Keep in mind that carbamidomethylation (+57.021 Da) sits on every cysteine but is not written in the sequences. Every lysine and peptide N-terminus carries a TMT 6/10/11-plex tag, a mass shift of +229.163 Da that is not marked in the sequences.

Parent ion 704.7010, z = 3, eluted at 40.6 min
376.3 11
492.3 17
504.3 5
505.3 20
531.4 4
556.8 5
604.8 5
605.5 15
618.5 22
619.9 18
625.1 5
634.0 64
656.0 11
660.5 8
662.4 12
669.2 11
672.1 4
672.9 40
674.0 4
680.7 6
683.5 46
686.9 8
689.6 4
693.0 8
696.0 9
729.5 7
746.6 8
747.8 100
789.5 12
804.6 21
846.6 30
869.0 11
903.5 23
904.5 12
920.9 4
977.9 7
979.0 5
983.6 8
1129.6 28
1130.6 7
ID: TAEEENPEHVEIQ(deam)K (confidence 98%)
Modifications: deamidation on Q13
Error: +1.1 ppm
Explained intensity: 72%
Cleavages seen: 10 of 13
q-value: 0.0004
Protein: U3 small nucleolar ribonucleoprotein protein MPP10 (MPHOSPH10, O00566)
Protein's organism: Homo sapiens
Neutral mass: 2111.081 Da
Stretches of unproven order: T1-E3, P7-E8
Fragment ions:
mz,ion
376.3,y1
505.3,y2
531.4,b3
605.5,y8++
618.5,y3
634.0,b9++
660.5,b4
662.4,y9++
683.5,b10++
729.5,y4-H2O
747.8,b11++ or y4
789.5,b5
804.6,b12++
846.6,y5
869.0,b13++
903.5,b6
904.5,b6 13C
983.6,y6
1129.6,b8
1130.6,b8 13C

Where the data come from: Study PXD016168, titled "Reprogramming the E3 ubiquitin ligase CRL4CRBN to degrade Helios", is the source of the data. Species sampled: Homo sapiens. Experimental condition: run type: fraction series; strain: Jurkat; material: cells; health: T-cell acute lymphoblastic leukemia cell line; time: 4 hours; tmt channels: vehicle (DMSO) x3, ALV1 1 µM, ALV2 1 µM; fraction: 11. Protease: trypsin. MS instrument: Orbitrap Fusion Lumos | fragmentation: CID. The fragment scans are low resolution (about ±0.5 m/z).